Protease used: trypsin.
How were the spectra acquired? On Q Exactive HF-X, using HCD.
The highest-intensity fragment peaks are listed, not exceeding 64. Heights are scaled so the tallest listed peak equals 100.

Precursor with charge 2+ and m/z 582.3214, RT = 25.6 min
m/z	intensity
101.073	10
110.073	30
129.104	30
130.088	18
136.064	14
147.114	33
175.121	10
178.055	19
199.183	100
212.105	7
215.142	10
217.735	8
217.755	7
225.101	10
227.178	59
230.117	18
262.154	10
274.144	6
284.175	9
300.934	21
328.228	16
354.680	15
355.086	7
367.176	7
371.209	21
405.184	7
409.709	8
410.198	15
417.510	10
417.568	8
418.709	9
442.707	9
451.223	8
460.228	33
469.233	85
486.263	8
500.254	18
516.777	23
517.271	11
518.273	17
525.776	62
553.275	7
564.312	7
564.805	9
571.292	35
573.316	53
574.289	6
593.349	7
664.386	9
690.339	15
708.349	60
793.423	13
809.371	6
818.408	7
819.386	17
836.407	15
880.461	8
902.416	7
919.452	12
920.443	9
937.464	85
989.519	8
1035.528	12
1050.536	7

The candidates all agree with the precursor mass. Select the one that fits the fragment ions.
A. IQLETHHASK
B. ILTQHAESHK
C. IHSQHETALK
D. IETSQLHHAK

Answer: B (ILTQHAESHK). b and y ions that find a matching peak: 3 for A, 19 for B, 3 for C and 3 for D.

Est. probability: 0.99
Fragment ions: immonium Q = 101.073; immonium H = 110.073; y1-H2O = 129.104; y1-NH3 = 130.088; y1 = 147.114; a2 = 199.183; internal TQ-H2O = 212.105; internal LT = 215.142; internal SH = 225.101; b2 = 227.178; internal TQ = 230.117; y2 = 284.175; b3 = 328.228; y6²⁺ = 354.680; internal TQH = 367.176; y3 = 371.209; y7-H2O²⁺ = 409.709; y7-NH3²⁺ = 410.198; y7²⁺ = 418.709; y8-H2O²⁺ = 460.228; y8²⁺ = 469.233; y4 = 500.254; y9-H2O²⁺ = 516.777; y9²⁺ = 525.776; y5-H2O = 553.275; y5 = 571.292; precursor-H2O²⁺ = 573.316; b5 = 593.349; b6 = 664.386; y6-H2O = 690.339; y6 = 708.349; b7 = 793.423; y7-H2O = 818.408; y7-NH3 = 819.386; y7 = 836.407; b8 = 880.461; y8-H2O = 919.452; y8-NH3 = 920.443; y8 = 937.464; y9 = 1050.536